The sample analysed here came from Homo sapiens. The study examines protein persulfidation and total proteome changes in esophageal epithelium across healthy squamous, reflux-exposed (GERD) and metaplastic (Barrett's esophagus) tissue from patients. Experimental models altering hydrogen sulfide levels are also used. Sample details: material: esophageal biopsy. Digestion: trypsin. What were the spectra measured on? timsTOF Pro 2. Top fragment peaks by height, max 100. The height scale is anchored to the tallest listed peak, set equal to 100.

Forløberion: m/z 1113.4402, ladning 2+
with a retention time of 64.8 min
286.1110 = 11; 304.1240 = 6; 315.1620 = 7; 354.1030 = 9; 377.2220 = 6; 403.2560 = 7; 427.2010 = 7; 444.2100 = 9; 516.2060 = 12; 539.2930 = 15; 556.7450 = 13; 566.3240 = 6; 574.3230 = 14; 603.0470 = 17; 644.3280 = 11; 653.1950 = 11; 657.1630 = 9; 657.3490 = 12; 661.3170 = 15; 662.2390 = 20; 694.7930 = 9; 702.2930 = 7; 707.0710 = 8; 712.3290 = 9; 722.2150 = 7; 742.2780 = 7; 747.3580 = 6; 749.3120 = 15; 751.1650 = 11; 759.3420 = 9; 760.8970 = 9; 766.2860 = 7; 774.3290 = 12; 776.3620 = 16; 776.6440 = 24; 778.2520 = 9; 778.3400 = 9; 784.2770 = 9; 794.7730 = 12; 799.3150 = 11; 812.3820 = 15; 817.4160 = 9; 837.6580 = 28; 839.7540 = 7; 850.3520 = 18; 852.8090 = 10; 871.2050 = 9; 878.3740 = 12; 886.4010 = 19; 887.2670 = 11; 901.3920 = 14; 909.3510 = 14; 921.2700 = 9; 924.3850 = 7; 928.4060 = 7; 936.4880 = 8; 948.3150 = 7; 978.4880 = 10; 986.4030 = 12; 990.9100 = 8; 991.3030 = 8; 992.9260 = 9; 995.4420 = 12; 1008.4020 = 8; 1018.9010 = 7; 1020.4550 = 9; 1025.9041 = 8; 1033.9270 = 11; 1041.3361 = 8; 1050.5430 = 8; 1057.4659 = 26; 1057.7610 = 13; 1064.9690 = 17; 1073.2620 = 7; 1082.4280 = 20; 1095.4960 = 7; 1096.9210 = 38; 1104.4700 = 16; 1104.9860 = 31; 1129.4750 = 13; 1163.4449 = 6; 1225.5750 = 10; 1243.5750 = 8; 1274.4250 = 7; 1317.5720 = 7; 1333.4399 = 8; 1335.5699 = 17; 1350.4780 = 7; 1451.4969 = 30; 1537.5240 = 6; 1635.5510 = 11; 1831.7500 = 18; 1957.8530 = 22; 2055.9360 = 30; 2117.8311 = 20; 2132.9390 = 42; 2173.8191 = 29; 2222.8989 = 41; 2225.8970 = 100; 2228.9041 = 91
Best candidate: DNLTLW[Dioxidation]TSDQQDDDGGEGNN
Confidence: low
Neutral mass: 2224.866 Da
Peaks accounted for: {"y14": 1451.4969, "y7": 662.2390, "b5-H2O": 539.2930, "b4": 444.2100, "y13-NH3": 1333.4399, "a3": 315.1620, "b11-NH3": 1317.5720, "y13": 1350.4780, "y3": 304.1240}